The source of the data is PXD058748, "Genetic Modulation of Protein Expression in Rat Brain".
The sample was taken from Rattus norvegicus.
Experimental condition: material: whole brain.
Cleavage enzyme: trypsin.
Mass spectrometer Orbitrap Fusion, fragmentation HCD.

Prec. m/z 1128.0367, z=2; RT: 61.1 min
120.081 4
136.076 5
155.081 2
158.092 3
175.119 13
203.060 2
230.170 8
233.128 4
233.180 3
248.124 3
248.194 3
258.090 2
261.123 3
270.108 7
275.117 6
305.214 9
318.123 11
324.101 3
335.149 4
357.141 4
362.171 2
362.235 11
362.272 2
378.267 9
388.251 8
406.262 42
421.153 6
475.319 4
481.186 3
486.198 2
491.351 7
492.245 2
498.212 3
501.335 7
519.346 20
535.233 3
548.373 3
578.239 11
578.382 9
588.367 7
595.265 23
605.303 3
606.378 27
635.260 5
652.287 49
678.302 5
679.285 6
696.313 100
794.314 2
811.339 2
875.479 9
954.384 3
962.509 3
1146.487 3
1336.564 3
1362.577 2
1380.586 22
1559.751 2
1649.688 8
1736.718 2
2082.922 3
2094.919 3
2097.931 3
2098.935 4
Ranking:
1) [+304.2071]-TLSPGDSFSTFDTPYC[+57.0215]R: secure, 99%
Molecular formula: C93[13C]7H148N22[15N]2O33S | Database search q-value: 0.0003 | Taxon: Rattus norvegicus
What each peak is: 120.081 immonium F, 136.076 immonium Y, 155.081 int PG, 158.092 y1-NH3, 175.119 y1, 233.128 int PY-CO, 261.123 int PY, 270.108 int PGD, 305.214 intact tag, 318.123 y2-NH3, 324.101 int YC[+57.0215], 335.149 y2, 357.141 int SPGD, 362.171 int TPY, 378.267 a1, 406.262 b1, 421.153 int PYC[+57.0215], 481.186 y3-NH3, 491.351 a2, 498.212 y3, 501.335 b2-H2O, 519.346 b2, 578.239 y4-NH3, 578.382 a3, 588.367 b3-H2O, 595.265 y4, 606.378 b3, 678.302 y5-H2O, 679.285 y5-NH3, 696.313 y5, 794.314 y6-NH3, 811.339 y6, 875.479 b6, 962.509 b7, 1146.487 y9, 1362.577 y11-H2O, 1380.586 y11, 1559.751 b12, 1649.688 y14, 1736.718 y15